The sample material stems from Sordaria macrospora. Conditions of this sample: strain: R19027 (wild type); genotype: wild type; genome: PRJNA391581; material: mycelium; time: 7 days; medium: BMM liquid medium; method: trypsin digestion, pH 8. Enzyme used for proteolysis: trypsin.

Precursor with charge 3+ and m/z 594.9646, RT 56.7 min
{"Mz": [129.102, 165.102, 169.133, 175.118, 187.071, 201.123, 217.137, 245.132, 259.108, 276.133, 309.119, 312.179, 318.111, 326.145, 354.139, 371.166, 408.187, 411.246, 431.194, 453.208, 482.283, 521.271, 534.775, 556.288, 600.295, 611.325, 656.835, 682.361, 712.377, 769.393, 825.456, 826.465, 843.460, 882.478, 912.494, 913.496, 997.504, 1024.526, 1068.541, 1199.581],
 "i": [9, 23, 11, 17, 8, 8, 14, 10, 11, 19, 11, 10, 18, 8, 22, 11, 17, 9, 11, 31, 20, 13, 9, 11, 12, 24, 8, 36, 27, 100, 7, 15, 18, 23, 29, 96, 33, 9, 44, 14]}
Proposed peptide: EGANVLMADISAEAVHR
Assignment confidence: confident, 99%
Also possible: none close
Calculated monoisotopic mass: 1781.8730 Da; Precursor error: -0.6 ppm; Intensity explained: 58%; Bonds covered: 13 of 16; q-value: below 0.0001; Source protein: Uncharacterized protein (SMACR_05988, A0A8S8ZXA1); Species: Sordaria macrospora
Fragment annotation: 175.12 is y1+, 187.07 is b2+, 201.12 is internal IS, 217.14 is internal LM-CO, 245.13 is internal LM, 312.18 is y2+, 318.11 is internal MAD, 354.14 is b4-H2O+, 411.25 is y3+, 431.19 is internal LMAD, 453.21 is b5-H2O+, 482.28 is y4+, 534.78 is y10++, 600.30 is y11++, 611.33 is y5+, 656.84 is y12++, 682.36 is y6+, 769.39 is y7+, 882.48 is y8+, 997.50 is y9+, 1068.54 is y10+, 1199.58 is y11+